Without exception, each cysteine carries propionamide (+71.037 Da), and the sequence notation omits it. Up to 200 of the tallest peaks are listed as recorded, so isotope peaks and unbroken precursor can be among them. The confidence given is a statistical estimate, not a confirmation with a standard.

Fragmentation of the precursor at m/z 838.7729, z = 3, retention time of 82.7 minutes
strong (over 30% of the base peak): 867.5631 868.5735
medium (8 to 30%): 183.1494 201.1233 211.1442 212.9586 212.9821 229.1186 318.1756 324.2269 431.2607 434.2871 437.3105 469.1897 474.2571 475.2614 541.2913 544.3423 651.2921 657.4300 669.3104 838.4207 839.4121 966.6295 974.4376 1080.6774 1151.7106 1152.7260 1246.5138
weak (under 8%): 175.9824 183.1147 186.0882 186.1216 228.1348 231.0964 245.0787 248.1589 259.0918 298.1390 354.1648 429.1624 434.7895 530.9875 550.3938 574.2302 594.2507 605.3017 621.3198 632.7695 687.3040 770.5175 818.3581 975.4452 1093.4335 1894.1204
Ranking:
* EELDSLMTDETVANVPILILGNK - 0.99
Chemical formula: C109H184N26O39S
Precursor error: +1.4 ppm
Intensity explained: 66%
Bond coverage: 12 of 22
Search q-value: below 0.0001
Order not fixed by the main ion series: L3-S5, L6-M7, T8-V12, G21-K23
Interpreted peaks: int. PI-CO = 183.15, int. AN = 186.09, int. SL = 201.12, int. PI = 211.14, int. LD = 229.12, a2 = 231.10, b2 = 259.09, y3 = 318.18, int. PIL = 324.23, b3-H2O = 354.16, y4 = 431.26, y8++ = 434.29, y8++ iso1 = 434.79, int. PILI = 437.31, b4-H2O = 469.19, y5 = 544.34, int. PILIL = 550.39, b5 = 574.23, y6 = 657.43, b6-H2O = 669.31, y7 = 770.52, b7 = 818.36, y8 = 867.56, y8 iso1 = 868.57, y9 = 966.63, y10 = 1080.68, y11 = 1151.71, b11-H2O = 1246.51

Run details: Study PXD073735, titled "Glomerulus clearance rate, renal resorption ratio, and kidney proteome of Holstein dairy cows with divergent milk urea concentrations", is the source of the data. Taxonomy: Bos taurus. Sample conditions: strain: German Holstein; material: kidney cortex and medulla; medium: total mixed ration, 15% crude protein. Peptides were produced with trypsin as the protease. Instrument of acquisition: Q Exactive HF.